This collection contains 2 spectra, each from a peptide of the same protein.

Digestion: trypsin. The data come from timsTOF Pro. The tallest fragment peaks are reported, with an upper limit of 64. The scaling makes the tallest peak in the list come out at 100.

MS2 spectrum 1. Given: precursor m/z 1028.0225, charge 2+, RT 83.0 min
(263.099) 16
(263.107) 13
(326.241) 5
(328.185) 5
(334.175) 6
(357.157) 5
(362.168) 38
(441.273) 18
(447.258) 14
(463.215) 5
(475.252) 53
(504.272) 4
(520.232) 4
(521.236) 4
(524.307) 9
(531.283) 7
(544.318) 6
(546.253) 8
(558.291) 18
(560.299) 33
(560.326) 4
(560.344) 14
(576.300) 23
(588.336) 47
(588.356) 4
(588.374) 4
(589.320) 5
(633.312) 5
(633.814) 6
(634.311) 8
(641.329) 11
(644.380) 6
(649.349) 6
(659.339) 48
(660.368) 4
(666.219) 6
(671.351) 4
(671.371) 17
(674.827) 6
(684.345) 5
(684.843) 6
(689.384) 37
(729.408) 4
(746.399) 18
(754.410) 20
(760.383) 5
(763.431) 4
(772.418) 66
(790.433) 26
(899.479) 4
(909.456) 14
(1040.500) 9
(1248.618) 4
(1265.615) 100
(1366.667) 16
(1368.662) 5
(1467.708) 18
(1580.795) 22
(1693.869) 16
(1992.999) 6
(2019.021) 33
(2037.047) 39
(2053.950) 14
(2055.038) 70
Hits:
1. FDVILTTPQMYSVGDAGLK | very strong
Assignments: y6 (560.299), y8 (746.399), y9 (909.456), y10 (1040.500), y12 (1265.615), y12 2+ (633.312), y13 (1366.667), y14 (1467.708), y15 (1580.795), y16 (1693.869), b2 (263.099), b3 (362.168), b4 (475.252), b5 (588.336), b6 (689.384), b7 (790.433), y13-H2O 2+ (674.827), b6-H2O (671.371), b7-H2O (772.418), a3 (334.175), a4 (447.258), a5 (560.344), precursor (2055.038), int. VIL (326.241), int. DVI (328.185), int. PQM (357.157), y12 2+ M+1 (633.814), y12 2+ M+2 (634.311)

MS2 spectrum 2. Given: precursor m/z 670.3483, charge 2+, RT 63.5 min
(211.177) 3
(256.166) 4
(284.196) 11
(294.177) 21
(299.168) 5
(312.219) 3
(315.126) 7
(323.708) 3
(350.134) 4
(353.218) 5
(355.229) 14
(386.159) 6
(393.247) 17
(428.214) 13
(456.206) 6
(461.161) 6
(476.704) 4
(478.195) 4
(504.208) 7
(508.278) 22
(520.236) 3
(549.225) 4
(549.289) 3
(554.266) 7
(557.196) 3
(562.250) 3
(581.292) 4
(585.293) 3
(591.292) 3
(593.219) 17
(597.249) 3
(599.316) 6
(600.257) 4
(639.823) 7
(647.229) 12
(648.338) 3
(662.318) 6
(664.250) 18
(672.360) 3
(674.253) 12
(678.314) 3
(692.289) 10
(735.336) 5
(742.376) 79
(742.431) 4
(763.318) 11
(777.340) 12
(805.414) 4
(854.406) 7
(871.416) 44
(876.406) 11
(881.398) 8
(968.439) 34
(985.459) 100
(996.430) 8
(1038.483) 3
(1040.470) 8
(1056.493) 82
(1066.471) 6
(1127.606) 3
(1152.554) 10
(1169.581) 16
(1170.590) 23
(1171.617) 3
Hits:
1. AVLANEAYDVFK | very strong
Assignments: y2 (294.177), y3 (393.247), y4 (508.278), y6 (742.376), y7 (871.416), y8 (985.459), y9 (1056.493), y10 (1169.581), y10 2+ (585.293), b3 (284.196), b4 (355.229), y8-NH3 (968.439), y9-H2O (1038.483), y9-NH3 2+ (520.236), y10-NH3 (1152.554), b6-NH3 (581.292), int. LAN (299.168), int. ANE (315.126), int. AYD (350.134), int. LANE (428.214), y10 M+1 (1170.590)

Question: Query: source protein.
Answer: Alpha-2-macroglobulin-like (LOC113057408, A0A6P6LA25, Carassius auratus).

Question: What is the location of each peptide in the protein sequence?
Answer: FDVILTTPQMYSVGDAGLK (231-249), AVLANEAYDVFK (652-663).

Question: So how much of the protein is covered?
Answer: 31/1449 residues (2%).